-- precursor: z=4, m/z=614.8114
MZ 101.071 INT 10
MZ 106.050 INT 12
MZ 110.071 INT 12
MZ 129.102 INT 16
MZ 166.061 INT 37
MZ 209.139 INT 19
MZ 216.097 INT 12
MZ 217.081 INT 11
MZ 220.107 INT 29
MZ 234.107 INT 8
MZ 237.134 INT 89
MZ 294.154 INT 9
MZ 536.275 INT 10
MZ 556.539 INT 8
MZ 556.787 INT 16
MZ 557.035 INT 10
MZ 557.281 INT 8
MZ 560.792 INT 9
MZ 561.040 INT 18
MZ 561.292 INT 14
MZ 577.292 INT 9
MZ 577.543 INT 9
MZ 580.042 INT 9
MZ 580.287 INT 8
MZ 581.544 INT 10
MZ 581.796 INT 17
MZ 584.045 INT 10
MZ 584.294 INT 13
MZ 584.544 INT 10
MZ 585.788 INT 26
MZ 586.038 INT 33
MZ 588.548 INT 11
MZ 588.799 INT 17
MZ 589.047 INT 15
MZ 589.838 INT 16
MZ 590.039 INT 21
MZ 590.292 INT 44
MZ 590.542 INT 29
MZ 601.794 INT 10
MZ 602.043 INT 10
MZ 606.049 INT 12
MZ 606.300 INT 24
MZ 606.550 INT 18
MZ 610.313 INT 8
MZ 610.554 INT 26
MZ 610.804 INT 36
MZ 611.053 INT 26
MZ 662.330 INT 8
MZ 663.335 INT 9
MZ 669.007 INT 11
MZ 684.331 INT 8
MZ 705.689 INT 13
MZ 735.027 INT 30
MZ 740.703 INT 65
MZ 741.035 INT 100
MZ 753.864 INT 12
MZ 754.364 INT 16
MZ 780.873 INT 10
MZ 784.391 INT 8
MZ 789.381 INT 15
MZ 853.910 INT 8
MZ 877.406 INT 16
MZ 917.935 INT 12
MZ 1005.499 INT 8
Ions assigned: 101.071 imm Q, 106.050 y1, 110.071 imm H, 209.139 a2, 216.097 y2-18, 217.081 y2-17, 234.107 y2, 237.134 b2, 294.154 b3, 590.039 y24^4, 590.292 y24^4 isotope, 590.542 y24^4 2nd isotope, 610.313 prec-18^4, 610.554 prec-17^4, 610.804 prec-17^4 isotope, 611.053 prec-17^4 2nd isotope, 662.330 b14^2, 740.703 y23^3, 741.035 y23^3 isotope, 753.864 y16^2, 754.364 y16^2 isotope, 780.873 y17-17^2, 784.391 b24^3, 789.381 y17^2, 877.406 y9, 917.935 y19^2, 1005.499 y10
Leading candidate: VHGLSKEQASASGAQKGRTQGGSQS
Est. probability: 0.90
Calculated mass: 2455.2164 Da; Mass error: +0.0 ppm; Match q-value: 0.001; Taxon: Homo sapiens; Termini: one end was not made by the enzyme; Residues the ladder does not order: L4-K6, E7-Q8, S10-A14, G17-S23

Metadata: Organism: Homo sapiens. Hypotonic sperm lysis, reduction/alkylation, HCl acid extraction and TCA precipitation of protamines; SDS-PAGE protamine 1/2 bands digested with trypsin, chymotrypsin or elastase; nanoLC C18 30 min gradient, Orbitrap Fusion Lumos data-dependent MS/MS. Digested with chymotrypsin. Instrument used: Orbitrap Fusion Lumos.